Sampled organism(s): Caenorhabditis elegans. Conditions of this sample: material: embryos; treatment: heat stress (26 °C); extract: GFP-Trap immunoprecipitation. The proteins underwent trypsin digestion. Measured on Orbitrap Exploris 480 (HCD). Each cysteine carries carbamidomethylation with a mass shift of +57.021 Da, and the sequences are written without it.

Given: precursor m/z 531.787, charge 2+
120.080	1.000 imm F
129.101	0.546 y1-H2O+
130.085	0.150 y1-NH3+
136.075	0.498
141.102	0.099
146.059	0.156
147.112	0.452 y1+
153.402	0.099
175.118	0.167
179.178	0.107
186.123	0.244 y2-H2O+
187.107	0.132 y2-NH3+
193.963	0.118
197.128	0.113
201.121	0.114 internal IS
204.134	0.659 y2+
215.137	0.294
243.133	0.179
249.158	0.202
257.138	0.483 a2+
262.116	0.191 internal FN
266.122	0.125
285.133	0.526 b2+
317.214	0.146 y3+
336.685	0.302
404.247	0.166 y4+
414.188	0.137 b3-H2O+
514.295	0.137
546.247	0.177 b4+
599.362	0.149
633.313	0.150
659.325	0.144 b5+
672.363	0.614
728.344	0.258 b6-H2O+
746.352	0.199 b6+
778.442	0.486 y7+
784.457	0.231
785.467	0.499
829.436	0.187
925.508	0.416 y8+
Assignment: HFFNISIGK 90%
PTMs: none
Chemical formula: C51H75N13O12
Theoretical neutral mass: 1061.5658 Da
Share of listed intensity explained: 60%
Bonds covered: 7 of 8
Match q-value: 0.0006
From protein: Sop-2-related protein 3 (sor-3, Q11193)
Residues: 305-313
Neutral mass: 1061.559 Da